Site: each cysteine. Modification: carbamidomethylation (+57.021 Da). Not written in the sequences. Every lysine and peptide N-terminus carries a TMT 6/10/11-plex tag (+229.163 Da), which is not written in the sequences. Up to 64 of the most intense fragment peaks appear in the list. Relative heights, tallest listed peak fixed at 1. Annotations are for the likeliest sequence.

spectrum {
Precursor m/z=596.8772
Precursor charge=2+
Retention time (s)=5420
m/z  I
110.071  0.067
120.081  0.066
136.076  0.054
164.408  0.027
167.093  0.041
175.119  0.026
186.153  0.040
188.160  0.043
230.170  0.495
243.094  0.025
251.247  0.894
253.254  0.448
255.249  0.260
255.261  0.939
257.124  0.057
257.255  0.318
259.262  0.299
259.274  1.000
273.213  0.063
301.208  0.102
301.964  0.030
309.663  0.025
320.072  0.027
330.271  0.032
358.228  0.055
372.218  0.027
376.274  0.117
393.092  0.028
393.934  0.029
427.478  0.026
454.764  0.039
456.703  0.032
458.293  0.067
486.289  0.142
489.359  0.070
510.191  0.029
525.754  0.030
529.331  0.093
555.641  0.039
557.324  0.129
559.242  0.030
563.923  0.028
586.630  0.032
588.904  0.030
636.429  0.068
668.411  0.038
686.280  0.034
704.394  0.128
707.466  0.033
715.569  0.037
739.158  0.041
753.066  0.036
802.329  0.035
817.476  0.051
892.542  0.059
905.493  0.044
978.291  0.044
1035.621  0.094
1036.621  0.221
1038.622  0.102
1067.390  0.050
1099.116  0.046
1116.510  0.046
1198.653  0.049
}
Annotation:
m/z 376.274: y1
m/z 489.359: y2
m/z 636.429: y3
m/z 707.466: y4
m/z 892.542: y6
m/z 301.208: b1
m/z 358.228: b2
m/z 486.289: b3
m/z 557.324: b4
m/z 704.394: b5
m/z 817.476: b6
m/z 273.213: a1
m/z 458.293: a3
m/z 529.331: a4
m/z 120.081: F immonium
m/z 230.170: whole tag
Matches:
1. AGQAFLK	0.90
Modifications: only the fixed ones
Elemental formula: C50[13C]8H95N11[15N]2O13
Calculated mass: 1191.7381 Da
Error: +1.4 ppm
Matched intensity: 23%
Bonds covered: 6 of 6
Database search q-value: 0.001
Protein: Tyrosine-protein kinase (MGAL_10B051733, A0A8B6C3T8)
Stretches of unproven order: none

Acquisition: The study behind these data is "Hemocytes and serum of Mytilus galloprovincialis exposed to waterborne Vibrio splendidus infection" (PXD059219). In terms of species, the sample is from Mytilus galloprovincialis. Sample details: run type: fraction series; material: hemocytes; tmt mix: 5 control and 5 Vibrio splendidus infected pools; fraction: high pH fraction 7. Digestion protease: trypsin. Instrument: LTQ Orbitrap Elite.